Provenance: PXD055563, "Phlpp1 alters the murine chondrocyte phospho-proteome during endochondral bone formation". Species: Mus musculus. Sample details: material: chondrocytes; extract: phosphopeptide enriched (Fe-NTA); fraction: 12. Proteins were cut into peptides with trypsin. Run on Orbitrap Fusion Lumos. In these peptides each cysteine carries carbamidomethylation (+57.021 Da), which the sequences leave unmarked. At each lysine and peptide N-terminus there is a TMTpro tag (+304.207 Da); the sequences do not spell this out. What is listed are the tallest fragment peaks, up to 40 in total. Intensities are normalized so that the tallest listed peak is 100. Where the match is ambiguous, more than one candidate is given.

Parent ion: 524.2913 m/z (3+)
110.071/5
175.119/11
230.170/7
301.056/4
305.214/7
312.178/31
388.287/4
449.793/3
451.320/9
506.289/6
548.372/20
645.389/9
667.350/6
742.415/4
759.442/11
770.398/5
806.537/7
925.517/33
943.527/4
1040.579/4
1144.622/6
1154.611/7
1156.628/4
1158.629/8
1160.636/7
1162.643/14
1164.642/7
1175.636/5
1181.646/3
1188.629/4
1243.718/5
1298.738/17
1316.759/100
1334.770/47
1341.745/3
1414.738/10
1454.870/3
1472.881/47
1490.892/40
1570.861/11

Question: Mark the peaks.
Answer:
  305.214 tag ion
  451.320 y1
  506.289 b2
  548.372 y2
  742.415 b4-NH3
  759.442 b4
  925.517 b6-H3PO4
  1570.861 precursor

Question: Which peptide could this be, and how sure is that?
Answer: NSPRPS(+79.97)PK
Match confidence: high

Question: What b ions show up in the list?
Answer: b2 and b4.

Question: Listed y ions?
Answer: y1 and y2.

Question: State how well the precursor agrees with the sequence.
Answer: Theory gives m/z 524.2915; the error is then -0.3 ppm.